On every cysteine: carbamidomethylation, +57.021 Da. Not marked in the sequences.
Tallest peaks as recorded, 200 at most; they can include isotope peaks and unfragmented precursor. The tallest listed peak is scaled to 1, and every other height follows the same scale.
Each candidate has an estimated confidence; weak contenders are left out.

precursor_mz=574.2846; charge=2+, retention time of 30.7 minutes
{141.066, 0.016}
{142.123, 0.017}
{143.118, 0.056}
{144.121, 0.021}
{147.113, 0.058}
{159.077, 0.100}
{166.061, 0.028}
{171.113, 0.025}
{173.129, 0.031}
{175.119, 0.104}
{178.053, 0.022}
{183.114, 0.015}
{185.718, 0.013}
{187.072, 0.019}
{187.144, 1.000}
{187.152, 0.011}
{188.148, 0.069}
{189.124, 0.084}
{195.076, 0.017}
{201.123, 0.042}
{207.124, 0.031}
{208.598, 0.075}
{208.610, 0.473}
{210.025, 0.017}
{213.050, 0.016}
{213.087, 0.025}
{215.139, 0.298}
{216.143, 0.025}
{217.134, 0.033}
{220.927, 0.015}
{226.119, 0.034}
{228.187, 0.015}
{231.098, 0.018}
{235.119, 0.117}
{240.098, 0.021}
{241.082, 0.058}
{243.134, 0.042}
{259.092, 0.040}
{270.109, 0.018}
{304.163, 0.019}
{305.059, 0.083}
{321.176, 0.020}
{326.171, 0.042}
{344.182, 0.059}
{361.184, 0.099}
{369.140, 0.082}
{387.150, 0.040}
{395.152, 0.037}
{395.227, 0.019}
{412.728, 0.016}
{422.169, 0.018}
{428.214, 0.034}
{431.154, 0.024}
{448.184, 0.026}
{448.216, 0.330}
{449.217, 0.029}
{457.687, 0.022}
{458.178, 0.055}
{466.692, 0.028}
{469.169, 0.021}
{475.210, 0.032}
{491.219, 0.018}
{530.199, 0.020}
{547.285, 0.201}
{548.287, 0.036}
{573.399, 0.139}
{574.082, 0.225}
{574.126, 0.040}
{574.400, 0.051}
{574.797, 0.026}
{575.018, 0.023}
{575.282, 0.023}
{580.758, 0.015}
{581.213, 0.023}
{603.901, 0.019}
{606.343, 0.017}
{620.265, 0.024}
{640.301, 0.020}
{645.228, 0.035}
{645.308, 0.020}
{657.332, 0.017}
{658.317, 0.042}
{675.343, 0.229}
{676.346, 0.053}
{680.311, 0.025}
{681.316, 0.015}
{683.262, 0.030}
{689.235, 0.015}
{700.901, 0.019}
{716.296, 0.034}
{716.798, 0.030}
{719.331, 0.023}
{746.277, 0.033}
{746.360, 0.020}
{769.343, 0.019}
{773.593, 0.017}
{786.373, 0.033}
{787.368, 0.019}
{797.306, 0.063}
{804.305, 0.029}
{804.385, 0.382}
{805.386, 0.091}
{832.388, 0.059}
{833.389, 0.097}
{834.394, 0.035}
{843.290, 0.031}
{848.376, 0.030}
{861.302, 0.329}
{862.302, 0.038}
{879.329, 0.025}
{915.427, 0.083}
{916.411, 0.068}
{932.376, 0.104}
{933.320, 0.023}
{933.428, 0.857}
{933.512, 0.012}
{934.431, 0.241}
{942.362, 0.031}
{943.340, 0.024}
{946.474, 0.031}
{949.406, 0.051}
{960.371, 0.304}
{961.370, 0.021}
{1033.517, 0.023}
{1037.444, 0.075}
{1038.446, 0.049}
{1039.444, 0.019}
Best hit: TLEEQVSGER
Est. probability: 99%
Also possible: none found
Modified residues: none
Formula: C46H78N14O20
Theoretical neutral mass: 1146.5517 Da
Precursor mass error: +2.6 ppm
Matched intensity: 51%
Measured neutral mass: 1146.555 Da
Residues the ladder does not order: T1-L2
Annotation: 159.077 -> internal GE-28, 175.119 -> y1, 187.072 -> internal GE, 187.144 -> a2, 188.148 -> a2 M+1, 215.139 -> b2, 216.143 -> b2 M+1, 231.098 -> internal EE-28, 241.082 -> internal EE-18, 243.134 -> internal LE, 259.092 -> internal EE, 304.163 -> y2, 326.171 -> b3-18, 344.182 -> b3, 361.184 -> y3, 369.140 -> internal EEQ-18, 387.150 -> internal EEQ, 448.216 -> y4, 449.217 -> y4 M+1, 547.285 -> y5, 548.287 -> y5 M+1, 657.332 -> y6-18, 658.317 -> y6-17, 675.343 -> y6, 676.346 -> y6 M+1, 786.373 -> y7-18, 804.385 -> y7, 805.386 -> y7 M+1, 933.428 -> y8, 934.431 -> y8 M+1

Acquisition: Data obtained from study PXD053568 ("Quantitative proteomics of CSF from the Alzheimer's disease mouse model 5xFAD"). Species of origin: Mus musculus. Cleaved with trypsin. The spectra come from Q Exactive HF, and fragmentation was by HCD.